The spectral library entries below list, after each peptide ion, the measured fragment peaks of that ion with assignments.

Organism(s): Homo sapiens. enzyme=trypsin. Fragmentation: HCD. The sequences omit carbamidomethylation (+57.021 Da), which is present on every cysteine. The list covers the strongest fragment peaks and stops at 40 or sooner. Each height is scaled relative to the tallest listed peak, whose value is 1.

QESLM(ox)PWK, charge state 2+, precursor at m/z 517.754
(129.1027, 0.13) [y1-H2O]  (130.0867, 0.11) [y1-NH3]
(147.1131, 0.20) [y1]  (173.1289, 0.80) [int(SL-CO)]
(201.1239, 0.39) [int(SL)]  (212.1034, 0.08)
(213.0879, 0.06)  (230.1144, 0.06) [a2]
(239.0905, 0.06)  (240.0992, 0.10) [b2-H2O]
(241.0818, 0.12) [b2-NH3]  (256.1450, 0.12) [int(PW-CO)]
(258.1097, 0.07) [b2]  (284.1391, 0.26) [int(PW)]
(288.2035, 0.27)  (301.1415, 0.12)
(328.1148, 0.07) [b3-NH3]  (333.1940, 0.08) [y2]
(395.1936, 0.13)  (413.2037, 0.15)
(423.1874, 0.14)  (430.2458, 1.00) [y3]
(441.1990, 0.34) [b4-NH3]  (476.7501, 0.10)
(504.2797, 0.14)  (508.7483, 0.35) [p-H2O²⁺]
(513.2856, 0.07) [y4-CH4SO]  (523.2548, 0.07)
(559.2723, 0.06) [y4-H2O]  (570.2236, 0.06)
(577.2815, 0.36) [y4]  (587.2527, 0.19) [b5-H2O]
(588.2395, 0.18) [b5-NH3]  (617.3642, 0.07)
(690.3623, 0.08) [y5]  (704.3959, 0.20)
(713.4010, 0.13) [y6-CH4SO]  (777.3967, 0.29) [y6]
(808.4013, 0.10)  (833.4386, 0.61)
Confidence in the match: 0.99